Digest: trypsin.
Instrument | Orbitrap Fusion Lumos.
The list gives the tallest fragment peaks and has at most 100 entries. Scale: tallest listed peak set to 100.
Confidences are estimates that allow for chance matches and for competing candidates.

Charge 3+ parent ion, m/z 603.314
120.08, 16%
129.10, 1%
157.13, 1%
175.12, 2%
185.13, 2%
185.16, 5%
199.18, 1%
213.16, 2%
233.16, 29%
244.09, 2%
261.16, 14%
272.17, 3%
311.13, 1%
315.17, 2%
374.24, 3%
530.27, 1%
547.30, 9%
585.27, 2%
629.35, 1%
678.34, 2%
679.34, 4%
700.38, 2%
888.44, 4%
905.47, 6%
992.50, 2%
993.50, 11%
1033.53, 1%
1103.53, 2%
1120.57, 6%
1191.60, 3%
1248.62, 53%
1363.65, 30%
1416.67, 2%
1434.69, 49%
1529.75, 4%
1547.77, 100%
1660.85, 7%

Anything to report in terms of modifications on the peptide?
None to report.

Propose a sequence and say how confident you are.
  FILADGASQGMAAFRPR - 0.99

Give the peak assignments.
175.12  y1 +R
272.17  y2 +P
905.47  y8
1033.53  y9 +Q
1120.57  y10 +S
1191.60  y11 +A
1248.62  y12 +G
1363.65  y13 +D
1434.69  y14 +A
1547.77  y15 +L
1660.85  y16 +I
261.16  b2 +FI
374.24  b3 +L
629.35  y5-NH3
700.38  y6-NH3
888.44  y8-NH3
1416.67  y14-H2O
1529.75  y15-H2O
233.16  a2
157.13  int(LA-CO)
185.13  int(LA)
244.09  int(ADG)
120.08  Imm-F

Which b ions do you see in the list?
b2 and b3.

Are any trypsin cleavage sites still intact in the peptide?
Missed sites: 0.

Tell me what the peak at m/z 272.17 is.
mz=272.17; ion=y2; description=the last 2 residues (PR), charge 1+